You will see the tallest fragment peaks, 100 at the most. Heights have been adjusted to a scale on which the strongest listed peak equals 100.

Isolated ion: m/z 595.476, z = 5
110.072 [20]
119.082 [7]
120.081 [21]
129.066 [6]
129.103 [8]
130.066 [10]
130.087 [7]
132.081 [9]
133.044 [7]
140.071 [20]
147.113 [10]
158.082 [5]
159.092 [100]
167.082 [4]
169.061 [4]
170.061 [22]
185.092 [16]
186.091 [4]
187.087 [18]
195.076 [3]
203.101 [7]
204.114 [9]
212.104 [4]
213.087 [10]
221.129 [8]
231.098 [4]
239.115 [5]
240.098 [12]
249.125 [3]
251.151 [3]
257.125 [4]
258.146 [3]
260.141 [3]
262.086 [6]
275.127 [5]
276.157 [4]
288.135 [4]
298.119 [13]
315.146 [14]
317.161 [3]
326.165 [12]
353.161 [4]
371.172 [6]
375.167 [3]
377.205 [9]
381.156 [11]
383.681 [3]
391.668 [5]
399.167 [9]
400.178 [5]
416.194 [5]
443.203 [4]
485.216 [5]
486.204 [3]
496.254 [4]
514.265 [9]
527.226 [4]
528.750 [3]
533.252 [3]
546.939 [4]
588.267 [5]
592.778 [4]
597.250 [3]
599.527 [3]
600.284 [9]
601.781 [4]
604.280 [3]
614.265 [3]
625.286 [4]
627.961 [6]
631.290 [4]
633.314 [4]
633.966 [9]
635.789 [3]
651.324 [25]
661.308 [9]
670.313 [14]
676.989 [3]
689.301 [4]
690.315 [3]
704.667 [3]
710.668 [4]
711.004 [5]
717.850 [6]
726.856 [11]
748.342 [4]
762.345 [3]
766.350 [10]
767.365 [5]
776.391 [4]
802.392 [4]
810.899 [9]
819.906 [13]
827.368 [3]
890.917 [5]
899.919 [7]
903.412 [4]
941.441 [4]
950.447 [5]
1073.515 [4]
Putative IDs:
  ETWQQGNTFTC[Carbamidomethyl]SVLHEGLHN[Ammonia-loss]HHTEK (prob. 0.75)
Matched peaks: 147.113 is y1 +K, 276.157 is y2 +E, 377.205 is y3 +T, 514.265 is y4 +H, 651.324 is y5 +H, 326.165 is y5^2, 748.342 is y6 +N[Ammonia-loss], 443.203 is y7^2 +H, 592.778 is y10^2 +EGL, 661.308 is y11^2 +H, 717.850 is y12^2 +L, 810.899 is y14^2 +SV, 890.917 is y15^2 +C[Carbamidomethyl], 941.441 is y16^2 +T, 627.961 is y16^3, 676.989 is y17^3 +F, 710.668 is y18^3 +T, 231.098 is b2 +ET, 129.103 is y1-18, 130.087 is y1-17, 258.146 is y2-18, 496.254 is y4-18, 249.125 is y4-17^2, 633.314 is y5-18, 317.161 is y5-18^2, 802.392 is y14-17^2, 213.087 is b2-18, 399.167 is b3-18, 527.226 is b4-18, 203.101 is a2, 239.115 is internal-HT, 251.151 is internal-LH, 257.125 is internal-QQ, 260.141 is internal-TW-28, 262.086 is internal-TC[Carbamidomethyl], 275.127 is internal-HH, 288.135 is internal-TW, 315.146 is internal-WQ, 416.194 is internal-TWQ, 110.072 is imm(H), 120.081 is imm(F), 133.044 is imm(C(cam)), 159.092 is imm(W), 711.004 is y18^3+i

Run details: Origin (species): Homo sapiens. The protease here was trypsin. Measured on Q Exactive (HCD).